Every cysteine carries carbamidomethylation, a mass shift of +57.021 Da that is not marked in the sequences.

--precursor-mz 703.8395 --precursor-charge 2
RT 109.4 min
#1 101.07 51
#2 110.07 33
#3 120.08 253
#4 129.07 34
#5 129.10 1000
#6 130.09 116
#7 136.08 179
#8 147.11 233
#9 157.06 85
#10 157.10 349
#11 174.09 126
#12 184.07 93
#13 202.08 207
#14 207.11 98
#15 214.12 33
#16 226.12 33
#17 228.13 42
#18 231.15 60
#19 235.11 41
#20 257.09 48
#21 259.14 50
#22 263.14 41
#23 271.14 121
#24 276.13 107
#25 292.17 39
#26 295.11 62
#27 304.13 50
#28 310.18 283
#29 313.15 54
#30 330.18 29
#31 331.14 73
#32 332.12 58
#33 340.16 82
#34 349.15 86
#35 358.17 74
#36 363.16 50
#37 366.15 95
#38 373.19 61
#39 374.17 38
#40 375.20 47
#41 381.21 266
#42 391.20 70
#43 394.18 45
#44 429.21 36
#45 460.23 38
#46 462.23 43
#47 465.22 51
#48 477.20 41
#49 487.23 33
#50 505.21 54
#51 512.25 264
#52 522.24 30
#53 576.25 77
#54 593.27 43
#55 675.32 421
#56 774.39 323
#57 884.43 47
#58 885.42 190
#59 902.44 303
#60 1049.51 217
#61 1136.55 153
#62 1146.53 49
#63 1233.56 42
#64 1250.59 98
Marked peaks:
147.11 → y1
310.18 → y2
381.21 → y3
512.25 → y4
675.32 → y5
774.39 → y6
902.44 → y7
1049.51 → y8
1136.55 → y9
1250.59 → y10
157.10 → b2
271.14 → b3
358.17 → b4
130.09 → y1-NH3
292.17 → y2-H2O
885.42 → y7-NH3
1233.56 → y10-NH3
340.16 → b4-H2O
487.23 → b5-H2O
129.10 → a2
330.18 → a4
174.09 → internal-NS-CO
184.07 → internal-NS-H2O
202.08 → internal-NS
207.11 → internal-SF-CO
214.12 → internal-VN
228.13 → internal-QV
235.11 → internal-SF
263.14 → internal-VY
276.13 → internal-FQ
295.11 → internal-YM
331.14 → internal-NSF-H2O
349.15 → internal-NSF
363.16 → internal-SFQ
366.15 → internal-YMA
375.20 → internal-FQV
391.20 → internal-QVY
394.18 → internal-VYM
462.23 → internal-SFQV
465.22 → internal-VYMA
522.24 → internal-QVYM
101.07 → Q immonium
120.08 → F immonium
136.08 → Y immonium
Possible identities:
* GVNSFQVYMAYK: 0.99
Elemental formula: C65H95N15O18S
Theoretical neutral mass: 1405.6700 Da
Precursor mass error: -4.0 ppm
Matched intensity: 87%
Bonds covered: 10 of 11
Protein match: Dihydropyrimidinase-related protein 1 (Crmp1, P97427)
Location: 160-171

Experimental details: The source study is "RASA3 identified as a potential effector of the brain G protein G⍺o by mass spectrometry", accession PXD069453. Sample origin: Mus musculus. Sample details: material: whole brain lysate immunoprecipitate; treatment: anti-Gαo IP, GDP; dose: 100 µM nucleotide; extract: gel plug in-gel tryptic digest. Digested with trypsin. Instrument: Q Exactive Plus.